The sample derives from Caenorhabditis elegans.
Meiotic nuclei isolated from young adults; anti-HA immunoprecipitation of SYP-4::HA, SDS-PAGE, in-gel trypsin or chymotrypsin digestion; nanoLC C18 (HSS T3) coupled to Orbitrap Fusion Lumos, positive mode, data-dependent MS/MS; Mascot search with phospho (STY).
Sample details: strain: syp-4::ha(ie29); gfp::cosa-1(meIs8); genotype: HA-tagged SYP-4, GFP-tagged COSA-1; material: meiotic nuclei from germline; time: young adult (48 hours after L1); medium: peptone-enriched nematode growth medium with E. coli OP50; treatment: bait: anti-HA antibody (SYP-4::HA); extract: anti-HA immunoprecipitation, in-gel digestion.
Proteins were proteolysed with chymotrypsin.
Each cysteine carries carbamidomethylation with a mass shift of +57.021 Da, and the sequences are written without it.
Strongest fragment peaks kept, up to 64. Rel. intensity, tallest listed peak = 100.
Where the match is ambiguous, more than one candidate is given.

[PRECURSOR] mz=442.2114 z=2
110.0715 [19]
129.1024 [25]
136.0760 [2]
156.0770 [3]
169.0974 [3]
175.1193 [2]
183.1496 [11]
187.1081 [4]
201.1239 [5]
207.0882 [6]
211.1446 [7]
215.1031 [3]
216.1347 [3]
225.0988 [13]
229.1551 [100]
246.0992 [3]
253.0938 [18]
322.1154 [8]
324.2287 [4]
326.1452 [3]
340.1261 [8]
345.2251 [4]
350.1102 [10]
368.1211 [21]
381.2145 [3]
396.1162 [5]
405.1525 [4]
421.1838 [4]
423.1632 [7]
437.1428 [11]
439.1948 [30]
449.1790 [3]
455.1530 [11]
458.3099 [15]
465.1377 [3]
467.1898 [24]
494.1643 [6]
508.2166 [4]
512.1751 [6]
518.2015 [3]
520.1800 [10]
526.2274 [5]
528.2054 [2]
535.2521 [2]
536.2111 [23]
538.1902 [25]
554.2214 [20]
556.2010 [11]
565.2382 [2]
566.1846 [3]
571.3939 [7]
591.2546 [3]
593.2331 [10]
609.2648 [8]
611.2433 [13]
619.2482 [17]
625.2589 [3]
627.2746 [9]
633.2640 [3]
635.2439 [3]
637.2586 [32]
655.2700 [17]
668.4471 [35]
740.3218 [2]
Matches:
1. VDDHSTPL (95%)
Chemical formula: C37H58N10O15 | Calculated mass: 882.4083 Da | Bond coverage: 4 of 7 | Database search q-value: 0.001 | Protein match: 2-hydroxyacyl-CoA lyase (hacl-1, Q17474) | Location: 425-432
Peak annotations: imm H = 110.0715, a2 = 187.1081, y2-H2O = 211.1446, b2 = 215.1031, y2 = 229.1551, int. DHS-H2O = 322.1154, int. HST = 326.1452, int. DHS = 340.1261, int. DDH = 368.1211, a4 = 439.1948, b4-H2O = 449.1790, int. DDHS = 455.1530, b4 = 467.1898, a5 = 526.2274, b5-H2O = 536.2111, b5 = 554.2214, a6 = 627.2746, b6-H2O = 637.2586, b6 = 655.2700